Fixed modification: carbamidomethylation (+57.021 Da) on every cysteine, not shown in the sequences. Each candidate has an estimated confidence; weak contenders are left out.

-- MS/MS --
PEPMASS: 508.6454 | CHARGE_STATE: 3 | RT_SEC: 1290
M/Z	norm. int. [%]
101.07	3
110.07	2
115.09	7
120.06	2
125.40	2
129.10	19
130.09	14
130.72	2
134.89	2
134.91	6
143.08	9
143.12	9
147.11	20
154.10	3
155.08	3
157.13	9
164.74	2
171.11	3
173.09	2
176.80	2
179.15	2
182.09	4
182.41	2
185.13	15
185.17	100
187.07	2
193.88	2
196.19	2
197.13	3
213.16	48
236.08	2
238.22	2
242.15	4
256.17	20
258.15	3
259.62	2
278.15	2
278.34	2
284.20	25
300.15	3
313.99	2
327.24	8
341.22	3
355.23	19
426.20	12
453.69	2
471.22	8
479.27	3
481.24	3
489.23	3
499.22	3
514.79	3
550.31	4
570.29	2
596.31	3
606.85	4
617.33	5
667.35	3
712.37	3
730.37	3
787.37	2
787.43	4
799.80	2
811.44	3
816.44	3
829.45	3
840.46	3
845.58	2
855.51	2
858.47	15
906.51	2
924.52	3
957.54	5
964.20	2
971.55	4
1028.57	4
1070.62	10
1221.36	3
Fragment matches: 147.11 = y1+ +K, 957.54 = y8+, 479.27 = y8++, 1070.62 = y9+ +L, 213.16 = b2+ +VL, 284.20 = b3+ +A, 341.22 = b4+ +G, 129.10 = y1-H2O+, 130.09 = y1-NH3+, 185.17 = a2+, 143.12 = GI-CO internal, 157.13 = LA-CO internal, 171.11 = GI internal, 185.13 = LA internal, 242.15 = LAG internal, 355.23 = LAGI internal
Candidates, best first:
* VLAGILNNVDVRLK (prob. 90%)
PTMs: none; Elemental formula: C68H122N20O19; Mass error: -3.4 ppm; Intensity explained: 57%; Bonds covered: 6 of 13; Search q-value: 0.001; Protein: Carbohydrate sulfotransferase 14 (Chst14, Q80V53); Location: 168-181; Observed mass: 1522.914 Da; Order not fixed by the main ion series: V1-L2, N7-L13

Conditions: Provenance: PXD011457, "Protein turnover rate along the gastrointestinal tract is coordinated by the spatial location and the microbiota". Biological source: Mus musculus. Recorded for this sample: treatment: germ-free. Protein digestion was performed with trypsin. The fragmentation method was HCD.